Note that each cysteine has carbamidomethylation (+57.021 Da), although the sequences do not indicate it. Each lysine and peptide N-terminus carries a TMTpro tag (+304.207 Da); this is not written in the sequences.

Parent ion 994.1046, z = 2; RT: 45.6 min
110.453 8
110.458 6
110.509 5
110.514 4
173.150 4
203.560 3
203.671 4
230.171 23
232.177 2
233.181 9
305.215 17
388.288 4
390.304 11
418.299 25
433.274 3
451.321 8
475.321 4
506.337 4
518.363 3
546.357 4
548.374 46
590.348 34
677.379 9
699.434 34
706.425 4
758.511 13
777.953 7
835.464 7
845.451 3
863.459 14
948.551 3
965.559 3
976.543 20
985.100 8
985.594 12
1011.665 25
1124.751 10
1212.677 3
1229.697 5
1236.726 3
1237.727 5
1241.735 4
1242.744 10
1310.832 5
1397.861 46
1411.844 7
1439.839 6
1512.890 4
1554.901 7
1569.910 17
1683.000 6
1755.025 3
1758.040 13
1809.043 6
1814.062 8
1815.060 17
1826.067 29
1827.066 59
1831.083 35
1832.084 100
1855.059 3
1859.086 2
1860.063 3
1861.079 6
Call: LGDSWLPRPIPK
Estimated confidence: confident
Modified residues: only the fixed ones; Elemental formula: C81[13C]14H153N19[15N]4O22; Precursor error: +1.8 ppm; Intensity explained: 49%; Cleavages seen: 9 of 11; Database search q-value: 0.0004; Protein match: E3 ubiquitin-protein ligase CBL (CBL, P22681); Location: 586-597; Taxon: Homo sapiens
Fragment annotation:
110.453 8 ?
110.458 6 ?
110.509 5 ?
110.514 4 ?
173.150 4 ?
203.560 3 ?
203.671 4 ?
230.171 23 ?
232.177 2 ?
233.181 9 ?
305.215 17 tag ion
388.288 4 ?
390.304 11 a(1)
418.299 25 b(1)
433.274 3 ?
451.321 8 y(1)
475.321 4 b(2)
506.337 4 y(6)++
518.363 3 ?
546.357 4 ?
548.374 46 y(2)
590.348 34 b(3)
677.379 9 b(4)
699.434 34 y(9)++
706.425 4 ?
758.511 13 y(4)
777.953 7 ?
835.464 7 a(5)
845.451 3 b(5)-H2O
863.459 14 b(5)
948.551 3 a(6)
965.559 3 ?
976.543 20 b(6)
985.100 8 precursor-H2O++
985.594 12 precursor-NH3++
1011.665 25 y(6)
1124.751 10 y(7)
1212.677 3 b(8)-NH3
1229.697 5 b(8)
1236.726 3 ?
1237.727 5 ?
1241.735 4 ?
1242.744 10 ?
1310.832 5 y(8)
1397.861 46 y(9)
1411.844 7 a(10)
1439.839 6 b(10)
1512.890 4 y(10)
1554.901 7 ?
1569.910 17 y(11)
1683.000 6 ?
1755.025 3 ?
1758.040 13 ?
1809.043 6 ?
1814.062 8 ?
1815.060 17 ?
1826.067 29 ?
1827.066 59 ?
1831.083 35 ?
1832.084 100 ?
1855.059 3 ?
1859.086 2 ?
1860.063 3 ?
1861.079 6 ?

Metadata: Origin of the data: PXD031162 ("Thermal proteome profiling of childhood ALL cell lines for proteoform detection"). Organism(s): Homo sapiens. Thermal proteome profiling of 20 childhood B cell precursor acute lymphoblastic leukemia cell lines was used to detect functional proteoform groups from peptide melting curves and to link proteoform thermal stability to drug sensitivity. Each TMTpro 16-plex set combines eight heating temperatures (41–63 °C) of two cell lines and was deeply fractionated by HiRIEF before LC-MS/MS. The sample: material: cells; health: childhood B cell precursor acute lymphoblastic leukemia; extract: soluble protein after heat treatment; fraction: 56. Digestion enzyme: trypsin. Spectra from Q Exactive HF, fragmentation method HCD.